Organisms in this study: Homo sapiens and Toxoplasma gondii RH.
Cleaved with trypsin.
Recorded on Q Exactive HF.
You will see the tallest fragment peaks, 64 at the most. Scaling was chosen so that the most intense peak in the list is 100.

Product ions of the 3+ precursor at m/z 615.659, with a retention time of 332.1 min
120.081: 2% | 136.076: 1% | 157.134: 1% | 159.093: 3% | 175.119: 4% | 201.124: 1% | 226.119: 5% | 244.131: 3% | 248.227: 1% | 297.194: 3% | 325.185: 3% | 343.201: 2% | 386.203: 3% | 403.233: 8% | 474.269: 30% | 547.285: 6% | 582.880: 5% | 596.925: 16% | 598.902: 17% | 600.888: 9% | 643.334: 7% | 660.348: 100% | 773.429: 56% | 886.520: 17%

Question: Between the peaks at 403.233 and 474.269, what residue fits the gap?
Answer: Delta = 71.036; match: alanine (A) (residue mass 71.037).

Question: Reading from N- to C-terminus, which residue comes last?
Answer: Arginine, R.

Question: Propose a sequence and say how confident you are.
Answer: AATVIAADDMLLWALDR
Match probability: 99%
Alternatives: n/a

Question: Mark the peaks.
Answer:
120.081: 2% ? | 136.076: 1% ? | 157.134: 1% ? | 159.093: 3% W immonium | 175.119: 4% y1 | 201.124: 1% int(TV) | 226.119: 5% b3-18 | 244.131: 3% b3 | 248.227: 1% ? | 297.194: 3% ? | 325.185: 3% b4-18 | 343.201: 2% b4 | 386.203: 3% y3-17 | 403.233: 8% y3 | 474.269: 30% y4 | 547.285: 6% ? | 582.880: 5% ? | 596.925: 16% ? | 598.902: 17% ? | 600.888: 9% ? | 643.334: 7% ? | 660.348: 100% y5 | 773.429: 56% y6 | 886.520: 17% y7

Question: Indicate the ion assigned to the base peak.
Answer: m/z 660.348 is identified as y5, representing the last 5 residues (WALDR), charge 1+.

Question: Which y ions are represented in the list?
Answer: y1, y3, y4, y5, y6 and y7.